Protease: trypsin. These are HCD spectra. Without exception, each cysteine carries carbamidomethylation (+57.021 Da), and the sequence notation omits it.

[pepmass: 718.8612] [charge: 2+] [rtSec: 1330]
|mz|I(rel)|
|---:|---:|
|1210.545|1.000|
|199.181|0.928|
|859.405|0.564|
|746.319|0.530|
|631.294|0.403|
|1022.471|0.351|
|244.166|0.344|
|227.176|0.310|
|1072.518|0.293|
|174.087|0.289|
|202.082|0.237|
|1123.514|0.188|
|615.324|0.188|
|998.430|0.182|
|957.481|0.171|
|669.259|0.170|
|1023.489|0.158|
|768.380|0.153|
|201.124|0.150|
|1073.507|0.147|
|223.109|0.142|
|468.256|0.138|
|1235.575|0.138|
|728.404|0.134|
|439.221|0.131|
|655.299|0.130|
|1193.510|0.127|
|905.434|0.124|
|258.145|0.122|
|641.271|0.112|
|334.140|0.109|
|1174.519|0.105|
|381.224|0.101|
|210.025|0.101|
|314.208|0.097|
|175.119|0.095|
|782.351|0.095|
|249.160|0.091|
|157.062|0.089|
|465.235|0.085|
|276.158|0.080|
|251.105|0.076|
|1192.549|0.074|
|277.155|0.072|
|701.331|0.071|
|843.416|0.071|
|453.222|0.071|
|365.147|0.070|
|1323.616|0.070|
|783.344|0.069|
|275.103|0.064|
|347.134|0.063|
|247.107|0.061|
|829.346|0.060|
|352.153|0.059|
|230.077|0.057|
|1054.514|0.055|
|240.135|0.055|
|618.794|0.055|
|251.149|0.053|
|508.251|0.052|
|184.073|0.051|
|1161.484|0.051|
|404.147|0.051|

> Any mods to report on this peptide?
No reportable modification.

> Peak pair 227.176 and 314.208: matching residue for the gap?
The spacing of 87.032 matches serine (S), whose residue mass is 87.032.

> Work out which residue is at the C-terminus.
Residue: arginine (R).

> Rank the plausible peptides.
1) IISTYIDNNNNR | 99%

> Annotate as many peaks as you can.
175.119 (y1+) | 631.294 (y5+) | 746.319 (y6+) | 859.405 (y7+) | 1022.471 (y8+) | 1123.514 (y9+) | 1210.545 (y10+) | 227.176 (b2+) | 314.208 (b3+) | 365.147 (y6-NH3++) | 1193.510 (y10-NH3+) | 199.181 (a2+) | 201.124 (int IS) | 202.082 (int DN-CO) | 230.077 (int DN) | 249.160 (int YI-CO) | 277.155 (int YI) | 334.140 (int STY-H2O) | 352.153 (int STY) | 465.235 (int ISTY)

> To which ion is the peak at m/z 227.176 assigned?
Peak at m/z 227.176, assigned b2+: the first 2 residues (II), charge 1+.

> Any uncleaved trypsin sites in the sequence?
There are none.

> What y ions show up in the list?
y1, y5, y6, y7, y8, y9 and y10.